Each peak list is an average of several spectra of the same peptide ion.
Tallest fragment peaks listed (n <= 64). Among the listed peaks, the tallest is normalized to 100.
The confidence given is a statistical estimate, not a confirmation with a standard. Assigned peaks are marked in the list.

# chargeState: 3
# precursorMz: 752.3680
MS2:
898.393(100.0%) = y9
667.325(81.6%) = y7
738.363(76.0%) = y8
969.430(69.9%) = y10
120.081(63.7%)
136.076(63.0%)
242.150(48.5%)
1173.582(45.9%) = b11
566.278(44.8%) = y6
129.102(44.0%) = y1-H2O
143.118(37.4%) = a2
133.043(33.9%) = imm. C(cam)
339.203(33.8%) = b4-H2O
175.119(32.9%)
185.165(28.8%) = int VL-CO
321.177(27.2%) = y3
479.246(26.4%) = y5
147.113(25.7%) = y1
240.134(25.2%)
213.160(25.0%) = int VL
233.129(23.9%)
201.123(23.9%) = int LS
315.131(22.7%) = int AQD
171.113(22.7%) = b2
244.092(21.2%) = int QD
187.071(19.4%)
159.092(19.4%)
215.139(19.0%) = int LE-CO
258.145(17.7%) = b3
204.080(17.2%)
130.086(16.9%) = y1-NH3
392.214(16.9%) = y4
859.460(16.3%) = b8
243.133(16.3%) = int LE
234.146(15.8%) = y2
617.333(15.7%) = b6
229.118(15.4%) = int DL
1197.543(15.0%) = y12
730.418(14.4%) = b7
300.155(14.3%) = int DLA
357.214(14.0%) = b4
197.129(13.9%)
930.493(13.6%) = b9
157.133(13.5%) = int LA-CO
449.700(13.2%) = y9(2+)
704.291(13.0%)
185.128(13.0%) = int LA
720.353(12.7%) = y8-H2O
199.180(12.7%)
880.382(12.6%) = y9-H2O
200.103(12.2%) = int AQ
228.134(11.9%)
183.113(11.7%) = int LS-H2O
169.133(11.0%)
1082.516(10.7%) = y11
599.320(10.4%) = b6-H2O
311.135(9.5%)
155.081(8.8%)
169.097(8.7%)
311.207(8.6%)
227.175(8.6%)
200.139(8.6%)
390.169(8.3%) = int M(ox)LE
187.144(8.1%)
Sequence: GLSVLM(ox)LEAQDLAC(cam)ATSSASSK
Estimated confidence: almost certain, 99%
Formula: C92H159N25O36S2
Calculated mass: 2254.0821 Da
Intensity explained: 72%
Backbone bonds with an ion: 19 of 21
Order not shown by the fragments: G1-L2, L5-M6

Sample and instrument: The biological material was derived from Escherichia coli. Fragmentation: HCD.